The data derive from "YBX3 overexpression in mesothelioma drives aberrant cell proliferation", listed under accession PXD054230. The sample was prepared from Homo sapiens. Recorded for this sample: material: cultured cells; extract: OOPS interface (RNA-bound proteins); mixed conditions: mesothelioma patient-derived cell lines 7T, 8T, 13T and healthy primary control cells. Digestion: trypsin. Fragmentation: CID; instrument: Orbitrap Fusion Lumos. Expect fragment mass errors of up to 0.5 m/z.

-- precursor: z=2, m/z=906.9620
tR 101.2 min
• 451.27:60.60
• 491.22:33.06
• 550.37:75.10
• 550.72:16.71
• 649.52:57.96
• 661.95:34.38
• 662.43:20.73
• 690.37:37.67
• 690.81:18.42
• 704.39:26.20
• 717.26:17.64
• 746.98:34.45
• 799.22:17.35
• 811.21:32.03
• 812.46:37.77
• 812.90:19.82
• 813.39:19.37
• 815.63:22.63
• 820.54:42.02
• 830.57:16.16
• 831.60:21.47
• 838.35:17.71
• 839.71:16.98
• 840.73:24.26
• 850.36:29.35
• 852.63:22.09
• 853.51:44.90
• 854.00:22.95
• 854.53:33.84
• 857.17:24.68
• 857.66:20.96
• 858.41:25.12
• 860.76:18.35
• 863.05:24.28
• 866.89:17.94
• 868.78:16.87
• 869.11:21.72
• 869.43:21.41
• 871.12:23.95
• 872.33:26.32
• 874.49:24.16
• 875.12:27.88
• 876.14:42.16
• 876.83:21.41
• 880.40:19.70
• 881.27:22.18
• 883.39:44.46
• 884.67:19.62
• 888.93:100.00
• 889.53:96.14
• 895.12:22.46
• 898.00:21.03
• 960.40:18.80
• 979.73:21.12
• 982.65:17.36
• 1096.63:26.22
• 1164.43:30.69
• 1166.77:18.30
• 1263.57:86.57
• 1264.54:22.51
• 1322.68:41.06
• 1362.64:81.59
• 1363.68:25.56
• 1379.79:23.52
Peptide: [Acetyl]-MM[Oxidation]LGPEGGEGFVVK[TMTpro] (weak); else [Acetyl]-M[Oxidation]MLGPEGGEGFVVK[TMTpro] (very weak)
Observed mass: 1811.909 Da
Interpreted peaks under the best match:
451.27,y1+
550.37,y2+
649.52,y3+
853.51,y5+
982.65,y6+
1096.63,y8+
1322.68,y10+
661.95,y10++
1379.79,y11+
690.37,y11++
746.98,y12++
820.54,y13++
491.22,b4+
717.26,b6+
960.40,b9+
1164.43,b11+
1263.57,b12+
1362.64,b13+
898.00,precursor-H2O++
1264.54,b12+ iso1
1363.68,b13+ iso1